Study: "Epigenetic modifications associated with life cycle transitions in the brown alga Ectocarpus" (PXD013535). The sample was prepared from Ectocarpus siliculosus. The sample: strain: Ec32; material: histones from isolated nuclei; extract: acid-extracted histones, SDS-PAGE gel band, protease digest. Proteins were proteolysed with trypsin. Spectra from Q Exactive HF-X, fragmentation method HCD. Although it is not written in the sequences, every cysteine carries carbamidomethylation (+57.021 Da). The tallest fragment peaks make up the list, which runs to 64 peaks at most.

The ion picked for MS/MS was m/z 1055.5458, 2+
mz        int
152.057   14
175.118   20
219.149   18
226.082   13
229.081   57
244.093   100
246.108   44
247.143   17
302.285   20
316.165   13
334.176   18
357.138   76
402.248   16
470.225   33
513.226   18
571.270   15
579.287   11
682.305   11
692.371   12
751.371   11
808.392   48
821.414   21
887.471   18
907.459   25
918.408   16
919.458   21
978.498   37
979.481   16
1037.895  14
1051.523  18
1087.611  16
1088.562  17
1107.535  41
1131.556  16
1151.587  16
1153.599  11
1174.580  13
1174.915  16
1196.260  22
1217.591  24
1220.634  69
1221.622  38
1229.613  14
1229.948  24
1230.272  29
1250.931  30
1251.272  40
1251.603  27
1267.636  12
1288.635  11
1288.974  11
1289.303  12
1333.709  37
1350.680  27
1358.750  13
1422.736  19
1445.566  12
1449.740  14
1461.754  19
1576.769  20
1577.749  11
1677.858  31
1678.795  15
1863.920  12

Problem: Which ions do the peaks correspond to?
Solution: 175.12 y1, 219.15 a2, 244.09 int(DGA), 247.14 b2, 316.17 b3-18, 334.18 b3, 402.25 y3, 751.37 y6, 808.39 y7, 907.46 y8, 978.50 y9, 1107.54 y10, 1220.63 y11, 1333.71 y12, 1461.75 y14, 1576.77 y15, 1677.86 y16, 1863.92 y18

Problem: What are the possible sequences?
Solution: FVSVTDGAILEAVGSFDNLR
Probability correct: 0.99

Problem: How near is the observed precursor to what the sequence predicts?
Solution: The deviation from the calculated m/z of 1055.5444 is +1.3 ppm.

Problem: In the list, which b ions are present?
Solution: b2 and b3.

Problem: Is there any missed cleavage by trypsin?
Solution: None were missed.